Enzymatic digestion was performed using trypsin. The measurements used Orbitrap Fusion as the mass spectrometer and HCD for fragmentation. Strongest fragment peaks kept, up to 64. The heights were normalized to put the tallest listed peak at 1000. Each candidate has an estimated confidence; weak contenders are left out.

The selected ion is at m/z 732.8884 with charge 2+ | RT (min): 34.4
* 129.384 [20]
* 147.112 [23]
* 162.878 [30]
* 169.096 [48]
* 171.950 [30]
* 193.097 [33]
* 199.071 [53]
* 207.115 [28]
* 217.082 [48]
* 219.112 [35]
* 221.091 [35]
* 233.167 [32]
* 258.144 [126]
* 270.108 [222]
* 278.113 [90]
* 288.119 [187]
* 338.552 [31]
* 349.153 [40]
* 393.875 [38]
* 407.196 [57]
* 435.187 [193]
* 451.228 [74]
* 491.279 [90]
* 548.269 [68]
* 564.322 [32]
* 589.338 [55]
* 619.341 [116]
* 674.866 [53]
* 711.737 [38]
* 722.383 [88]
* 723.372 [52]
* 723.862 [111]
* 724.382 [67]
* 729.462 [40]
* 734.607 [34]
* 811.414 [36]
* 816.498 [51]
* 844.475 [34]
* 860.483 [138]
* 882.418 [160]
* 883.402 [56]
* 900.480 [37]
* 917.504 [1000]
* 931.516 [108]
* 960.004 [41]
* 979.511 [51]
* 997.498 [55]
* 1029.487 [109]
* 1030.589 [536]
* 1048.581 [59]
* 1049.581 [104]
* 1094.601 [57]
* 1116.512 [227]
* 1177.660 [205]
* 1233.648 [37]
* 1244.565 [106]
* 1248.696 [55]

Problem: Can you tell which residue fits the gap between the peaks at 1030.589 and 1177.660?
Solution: The gap amounts to 147.071; the matching residue is phenylalanine (F) at residue mass 147.068.

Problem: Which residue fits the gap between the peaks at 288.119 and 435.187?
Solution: The gap amounts to 147.068; the matching residue is phenylalanine (F) at residue mass 147.068.

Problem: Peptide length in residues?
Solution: The peptide is 14 residues long.

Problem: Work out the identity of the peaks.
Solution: 147.112 [y1]; 199.071 [b2-H2O]; 217.082 [b2]; 219.112 [internal AF]; 258.144 [internal SGI]; 270.108 [b3-H2O]; 288.119 [b3]; 435.187 [b4]; 491.279 [y5]; 548.269 [b5]; 589.338 [y11++]; 619.341 [y6]; 724.382 [parent-NH3++]; 860.483 [y8]; 900.480 [y9-NH3]; 917.504 [y9]; 1030.589 [y10]; 1177.660 [y11]; 1248.696 [y12]

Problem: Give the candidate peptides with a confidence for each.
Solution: DTAFLGQLQSSGIK
Confidence in the match: confident, 99%

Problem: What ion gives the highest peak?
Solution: The peak at m/z 917.504 is assigned to y9, which represents the last 9 residues (GQLQSSGIK), charge 1+.